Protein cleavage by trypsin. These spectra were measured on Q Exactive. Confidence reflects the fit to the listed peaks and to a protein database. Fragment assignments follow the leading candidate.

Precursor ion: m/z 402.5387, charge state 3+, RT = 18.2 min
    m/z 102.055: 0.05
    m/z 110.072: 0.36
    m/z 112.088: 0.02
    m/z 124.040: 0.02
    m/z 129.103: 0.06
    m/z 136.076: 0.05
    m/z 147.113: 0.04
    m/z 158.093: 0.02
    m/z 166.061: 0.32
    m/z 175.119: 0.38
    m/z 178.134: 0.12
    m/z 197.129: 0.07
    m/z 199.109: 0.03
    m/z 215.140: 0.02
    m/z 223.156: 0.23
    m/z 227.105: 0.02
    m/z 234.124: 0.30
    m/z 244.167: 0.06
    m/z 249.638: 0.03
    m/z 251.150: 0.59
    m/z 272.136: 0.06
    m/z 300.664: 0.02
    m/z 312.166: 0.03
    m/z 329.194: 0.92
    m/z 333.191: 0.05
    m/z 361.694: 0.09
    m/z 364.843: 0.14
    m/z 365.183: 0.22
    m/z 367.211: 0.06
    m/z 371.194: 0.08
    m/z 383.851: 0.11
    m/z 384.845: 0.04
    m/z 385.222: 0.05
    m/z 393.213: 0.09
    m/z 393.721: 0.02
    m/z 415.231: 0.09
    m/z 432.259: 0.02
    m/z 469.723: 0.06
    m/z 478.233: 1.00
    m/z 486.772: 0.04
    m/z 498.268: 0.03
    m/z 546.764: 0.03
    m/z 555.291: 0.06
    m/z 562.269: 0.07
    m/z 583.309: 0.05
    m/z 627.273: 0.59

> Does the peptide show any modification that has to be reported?
Negative.

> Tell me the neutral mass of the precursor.
From (m/z − 1.00728) × 3 we get 1204.594 Da.

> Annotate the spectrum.
175.12 is y1; 329.19 is y3; 300.66 is y5(2+); 365.18 is y6(2+); 478.23 is y8(2+); 546.76 is y9(2+); 364.84 is y9(3+); 251.15 is b2; 158.09 is y1-17; 312.17 is y3-17; 469.72 is y8-17(2+); 223.16 is a2; 199.11 is int PE-28; 227.11 is int PE; 272.14 is int RD; 627.27 is int PEERD; 102.06 is Imm-E; 110.07 is Imm-H; 112.09 is Imm-R-17

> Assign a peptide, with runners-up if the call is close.
LHPEERDPGR (99%)